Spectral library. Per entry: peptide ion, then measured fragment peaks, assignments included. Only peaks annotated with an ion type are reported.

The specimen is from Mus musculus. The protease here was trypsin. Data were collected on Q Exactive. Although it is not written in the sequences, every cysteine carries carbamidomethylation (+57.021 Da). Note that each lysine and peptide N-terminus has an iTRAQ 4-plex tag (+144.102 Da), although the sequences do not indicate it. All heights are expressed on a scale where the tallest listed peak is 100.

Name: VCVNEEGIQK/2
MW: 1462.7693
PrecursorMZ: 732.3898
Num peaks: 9
133.043 15 imm. C(cam)
145.108 93 cleaved tag
216.183 19 a1
244.178 26 b1
291.214 100 y1
402.246 27 y2-17
404.207 29 b2
419.273 18 y2
589.382 17 y4
Certainty: 99%

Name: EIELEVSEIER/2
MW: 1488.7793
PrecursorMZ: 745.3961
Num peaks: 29
145.109 31 cleaved tag
158.092 9 y1-17
175.119 78 y1
215.139 13 internal IE-28
217.082 8 internal SE
243.134 29 internal IE
246.157 55 a1
274.152 100 b1
287.135 12 y2-17
304.161 7 y2
354.166 11 internal ELE-18
359.241 8 a2
372.176 16 internal ELE
387.236 31 b2
400.219 7 y3-17
417.245 23 y3
485.260 7 internal IELE
488.283 12 a3
516.279 66 b3
629.363 21 b4
633.321 19 y5
732.389 35 y6
758.406 31 b5
857.475 6 b6
861.428 29 y7
974.516 43 y8
1085.550 10 y9-18
1103.558 37 y9
1216.642 38 y10
Certainty: 99%